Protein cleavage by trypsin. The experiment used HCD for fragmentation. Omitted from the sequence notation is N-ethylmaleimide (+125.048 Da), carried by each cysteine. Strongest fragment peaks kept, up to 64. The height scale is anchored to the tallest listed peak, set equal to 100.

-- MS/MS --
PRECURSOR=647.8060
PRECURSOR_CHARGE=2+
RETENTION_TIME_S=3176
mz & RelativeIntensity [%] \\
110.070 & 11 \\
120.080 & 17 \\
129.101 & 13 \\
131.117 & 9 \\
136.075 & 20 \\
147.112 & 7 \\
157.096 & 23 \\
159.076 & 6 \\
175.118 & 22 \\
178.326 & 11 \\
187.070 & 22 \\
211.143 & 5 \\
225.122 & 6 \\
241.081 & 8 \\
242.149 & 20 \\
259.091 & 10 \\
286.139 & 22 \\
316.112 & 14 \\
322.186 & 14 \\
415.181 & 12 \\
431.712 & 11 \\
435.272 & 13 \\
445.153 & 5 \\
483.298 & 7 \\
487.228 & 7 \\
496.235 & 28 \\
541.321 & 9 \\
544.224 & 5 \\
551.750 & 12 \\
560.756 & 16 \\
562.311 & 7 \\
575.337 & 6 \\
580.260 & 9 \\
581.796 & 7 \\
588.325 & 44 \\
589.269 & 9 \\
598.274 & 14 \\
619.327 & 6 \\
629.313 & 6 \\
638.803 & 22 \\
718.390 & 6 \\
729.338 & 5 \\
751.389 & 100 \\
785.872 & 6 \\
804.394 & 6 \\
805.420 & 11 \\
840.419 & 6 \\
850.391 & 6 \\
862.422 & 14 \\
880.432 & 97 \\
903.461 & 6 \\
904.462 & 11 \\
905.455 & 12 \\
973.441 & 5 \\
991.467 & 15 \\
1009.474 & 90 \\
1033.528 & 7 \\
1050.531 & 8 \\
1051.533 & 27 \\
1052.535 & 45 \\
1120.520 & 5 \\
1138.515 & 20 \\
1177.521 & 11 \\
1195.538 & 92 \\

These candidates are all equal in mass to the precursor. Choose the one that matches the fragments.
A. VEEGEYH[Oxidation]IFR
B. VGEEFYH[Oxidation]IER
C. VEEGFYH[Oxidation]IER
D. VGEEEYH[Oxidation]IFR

Best fit: D

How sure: probable
Fragment assignments:
- 175.118: y1
- 322.186: y2
- 435.272: y3
- 588.325: y4
- 751.389: y5
- 880.432: y6
- 1009.474: y7
- 1138.515: y8
- 1195.538: y9
- 598.274: y9(2+)
- 157.096: b2
- 286.139: b3
- 415.181: b4
- 544.224: b5
- 973.441: b8
- 560.756: b9(2+)
- 862.422: y6-H2O
- 431.712: y6-H2O(2+)
- 991.467: y7-H2O
- 496.235: y7-H2O(2+)
- 1120.520: y8-H2O
- 1177.521: y9-H2O
- 589.269: y9-H2O(2+)
- 551.750: b9-H2O(2+)
- 129.101: a2
- 638.803: precursor-H2O(2+)
- 159.076: int GE-CO
- 187.070: int GE
- 241.081: int EE-H2O
- 259.091: int EE
- 316.112: int GEE
- 445.153: int GEEE
- 110.070: immonium H
- 120.080: immonium F
- 136.075: immonium Y